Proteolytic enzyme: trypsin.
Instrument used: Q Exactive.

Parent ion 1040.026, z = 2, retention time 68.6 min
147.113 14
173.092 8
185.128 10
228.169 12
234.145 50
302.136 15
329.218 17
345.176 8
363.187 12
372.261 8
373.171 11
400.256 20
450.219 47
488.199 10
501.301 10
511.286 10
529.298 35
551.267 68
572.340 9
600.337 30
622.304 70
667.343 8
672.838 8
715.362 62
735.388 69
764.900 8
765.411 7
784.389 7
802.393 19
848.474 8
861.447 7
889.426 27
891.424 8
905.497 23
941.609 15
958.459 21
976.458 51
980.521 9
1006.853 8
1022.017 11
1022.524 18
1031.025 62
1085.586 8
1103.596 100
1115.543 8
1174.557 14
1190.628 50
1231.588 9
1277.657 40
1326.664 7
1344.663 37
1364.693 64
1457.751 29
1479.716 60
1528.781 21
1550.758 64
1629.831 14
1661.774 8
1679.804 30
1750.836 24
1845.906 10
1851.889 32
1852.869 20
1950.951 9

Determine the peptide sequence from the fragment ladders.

The precursor appears at m/z 1040.026 with charge 2+; its neutral mass is 2078.037 Da.

y ladder (C-terminus first), start = water + proton (19.018):
y1 147.113: +128.095 = K
y2 234.145: +87.032 = S
y3 363.187: +129.042 = E
y4 450.219: +87.032 = S
y5 551.267: +101.048 = T
y6 622.304: +71.037 = A
y7 735.388: +113.084 = L/I
y8 848.474: +113.086 = L/I
y9 905.497: +57.023 = G
y11 1103.596: +198.099 = a gap that may be P + T (this step gives no order)
y12 1190.628: +87.032 = S
y13 1277.657: +87.029 = S
y14 1364.693: +87.036 = S
y15 1479.716: +115.023 = D
y16 1550.758: +71.042 = A
y17 1679.804: +129.046 = E
y18 1750.836: +71.032 = A
y19 1851.889: +101.053 = T
y20 1950.951: +99.062 = V
Whole peptide (MH+) minus the last y ion: 128.09 = K

b ions read from the N-terminal end; the starting point is a proton (1.007):
b2 228.169: +227.162 = a gap that may be K + V (this step gives no order)
b3 329.218: +101.049 = T
b4 400.256: +71.038 = A
b5 529.298: +129.042 = E
b6 600.337: +71.039 = A
b7 715.362: +115.025 = D
b8 802.393: +87.031 = S
b9 889.426: +87.033 = S
b10 976.458: +87.032 = S
b12 1174.557: +198.099 = a gap that may be P + T (this step gives no order)
b13 1231.588: +57.031 = G
b14 1344.663: +113.075 = L/I
b15 1457.751: +113.088 = L/I
b16 1528.781: +71.030 = A
b17 1629.831: +101.050 = T
b19 1845.906: +216.075 = a gap that may be C + L/I, or D + T, or E + S (this step gives no order)
Final b -> MH+ less water: 215.13 = a gap that may be K + S (this step gives no order)

Putting the steps together: KVTAEADSSS[gap 198.099]GLLATSESK. This is not a full sequence. Any L could be I.

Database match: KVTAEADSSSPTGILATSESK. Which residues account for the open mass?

198.099 = PT (calculated 198.100)
Its calculated mass is 2078.038 Da, and the precursor gives 2078.037.

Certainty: 99%
Peak assignments: y11 1103.60 | y6 622.30 | y7 735.39 | y5 551.27 | y14 1364.69 | y16 1550.76 | precursor-H2O^2 1031.03 | b7 715.36 | y15 1479.72 | b10 976.46 | y2 234.15 | y12 1190.63 | y4 450.22 | y13 1277.66 | b14 1344.66 | b5 529.30 | y19 1851.89 | b6 600.34 | y17 1679.80 | b15 1457.75 | b9 889.43 | y18 1750.84 | y9 905.50 | b16 1528.78 | b4 400.26 | b8 802.39 | b3 329.22 | internal TAE 302.14 | y1 147.11 | b17 1629.83 | b12 1174.56 | b2 228.17 | y3 363.19 | internal TAEA 373.17 | b5-H2O 511.29 | internal LA 185.13 | a5 501.30 | b19 1845.91 | a6 572.34 | y20 1950.95 | b13 1231.59 | y8 848.47 | y17-H2O 1661.77 | y3-H2O 345.18 | internal TA 173.09 | y11-H2O 1085.59 | b16^2 764.90 | a4 372.26 | b14^2 672.84 | b14-H2O 1326.66 | b8-H2O 784.39